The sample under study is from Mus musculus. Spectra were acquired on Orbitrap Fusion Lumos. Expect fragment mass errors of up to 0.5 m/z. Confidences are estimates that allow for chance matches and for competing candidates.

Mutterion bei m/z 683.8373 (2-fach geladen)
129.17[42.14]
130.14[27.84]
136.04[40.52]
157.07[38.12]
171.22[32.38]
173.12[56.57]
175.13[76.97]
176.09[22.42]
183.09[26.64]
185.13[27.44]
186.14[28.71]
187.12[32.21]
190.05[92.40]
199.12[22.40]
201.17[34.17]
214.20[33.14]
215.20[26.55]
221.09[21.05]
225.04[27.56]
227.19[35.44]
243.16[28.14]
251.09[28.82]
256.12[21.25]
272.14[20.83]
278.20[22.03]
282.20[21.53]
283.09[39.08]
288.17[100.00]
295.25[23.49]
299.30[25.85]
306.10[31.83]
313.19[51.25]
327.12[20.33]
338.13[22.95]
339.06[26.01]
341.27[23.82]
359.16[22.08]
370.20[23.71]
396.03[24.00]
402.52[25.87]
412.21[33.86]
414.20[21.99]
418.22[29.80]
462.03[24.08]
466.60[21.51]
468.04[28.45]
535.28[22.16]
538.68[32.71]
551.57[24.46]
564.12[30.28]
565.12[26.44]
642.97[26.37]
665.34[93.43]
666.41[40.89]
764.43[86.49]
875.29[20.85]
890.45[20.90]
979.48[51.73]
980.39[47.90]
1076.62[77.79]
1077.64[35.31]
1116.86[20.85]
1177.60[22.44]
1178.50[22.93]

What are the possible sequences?
* (ac)-M(ox)TPSQVTFEIR - very strong, 99%

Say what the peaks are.
175.13: y1
288.17: y2
665.34: y5
764.43: y6
979.48: y8
1076.62: y9
538.68: y9^2+
1177.60: y10
190.05: b1
157.07: y1-H2O
370.20: b3-H2O
666.41: y5 iso1
1077.64: y9 iso1

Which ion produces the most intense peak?
Ion: y2. m/z: 288.17. Corresponds to the last 2 residues (IR), charge 1+.

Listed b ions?
b1.

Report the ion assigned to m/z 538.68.
It is y9^2+ at m/z 538.68: the last 9 residues (PSQVTFEIR), charge 2+.

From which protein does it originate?
Glycerophosphocholine phosphodiesterase GPCPD1 (Gpcpd1, Q8C0L9), residues 1 to 11.